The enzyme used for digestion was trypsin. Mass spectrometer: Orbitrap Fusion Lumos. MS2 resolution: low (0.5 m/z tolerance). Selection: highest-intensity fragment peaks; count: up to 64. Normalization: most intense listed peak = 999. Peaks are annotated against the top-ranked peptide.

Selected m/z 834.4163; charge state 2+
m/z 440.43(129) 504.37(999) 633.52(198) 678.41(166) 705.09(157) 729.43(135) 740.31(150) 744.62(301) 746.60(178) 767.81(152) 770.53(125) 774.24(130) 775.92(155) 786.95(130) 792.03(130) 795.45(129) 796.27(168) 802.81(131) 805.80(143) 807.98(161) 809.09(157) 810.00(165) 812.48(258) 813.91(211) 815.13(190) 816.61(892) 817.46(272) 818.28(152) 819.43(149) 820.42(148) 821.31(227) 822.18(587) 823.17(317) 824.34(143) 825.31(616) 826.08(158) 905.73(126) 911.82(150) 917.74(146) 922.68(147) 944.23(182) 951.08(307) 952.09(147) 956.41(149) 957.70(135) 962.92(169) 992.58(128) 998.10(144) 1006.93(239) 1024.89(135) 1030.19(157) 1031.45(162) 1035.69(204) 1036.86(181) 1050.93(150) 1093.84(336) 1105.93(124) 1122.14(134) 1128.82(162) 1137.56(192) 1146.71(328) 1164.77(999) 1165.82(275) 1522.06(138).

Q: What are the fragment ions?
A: [(504.37, "y4"), (633.52, "y5"), (746.60, "y6"), (1006.93, "y8"), (1093.84, "y9"), (922.68, "b9"), (1035.69, "b10"), (1164.77, "b11"), (1522.06, "b14"), (1146.71, "b11-H2O"), (825.31, "parent-H2O^2"), (1165.82, "b11 iso1")]

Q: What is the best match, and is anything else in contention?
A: DSSTAISM[Oxidation]LLEPIM[Oxidation]K (confidence 0.98)

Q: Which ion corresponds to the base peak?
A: Identity of m/z 504.37: y4 - the last 4 residues (PIMK), charge 1+.

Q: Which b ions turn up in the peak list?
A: b9, b10, b11 and b14.